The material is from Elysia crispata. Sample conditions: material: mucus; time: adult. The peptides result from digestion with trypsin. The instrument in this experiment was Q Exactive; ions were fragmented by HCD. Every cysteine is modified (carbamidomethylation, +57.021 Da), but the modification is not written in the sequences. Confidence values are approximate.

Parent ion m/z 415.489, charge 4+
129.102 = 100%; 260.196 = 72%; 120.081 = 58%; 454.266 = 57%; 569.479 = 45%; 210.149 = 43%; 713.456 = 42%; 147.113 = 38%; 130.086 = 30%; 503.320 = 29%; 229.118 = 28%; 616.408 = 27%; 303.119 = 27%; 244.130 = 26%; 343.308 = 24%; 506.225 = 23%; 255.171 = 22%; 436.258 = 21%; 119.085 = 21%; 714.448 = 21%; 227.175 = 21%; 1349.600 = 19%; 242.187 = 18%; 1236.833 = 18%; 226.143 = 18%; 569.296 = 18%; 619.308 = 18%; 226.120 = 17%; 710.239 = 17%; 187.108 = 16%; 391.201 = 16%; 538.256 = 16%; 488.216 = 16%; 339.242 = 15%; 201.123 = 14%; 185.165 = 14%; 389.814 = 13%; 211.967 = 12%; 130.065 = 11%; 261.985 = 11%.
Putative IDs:
- IKDFDVLDPLKDLK: near certain
Modifications: none
Theoretical neutral mass: 1657.9291 Da
Matched intensity: 52%
Bond coverage: 7 of 13
Source protein: U2A'/phosphoprotein 32 family A C-terminal domain-containing protein (RRG08_061128, A0AAE0XE34)
Organism: Elysia crispata
Precursor neutral mass: 1657.927 Da
Stretches of unproven order: I1-K2, D3-D5, V6-D8, K11-D12
Fragment assignments: y(1) 147.11, y(2) 260.20, y(4) 503.32, y(5) 616.41, y(6) 713.46, b(2) 242.19, b(5) 619.31, y(1)-18 129.10, y(1)-17 130.09, b(4)-17^2 244.13, internal-KDF 391.20, internal-DPLK 454.27, internal-KDFD 506.23, immonium F 120.08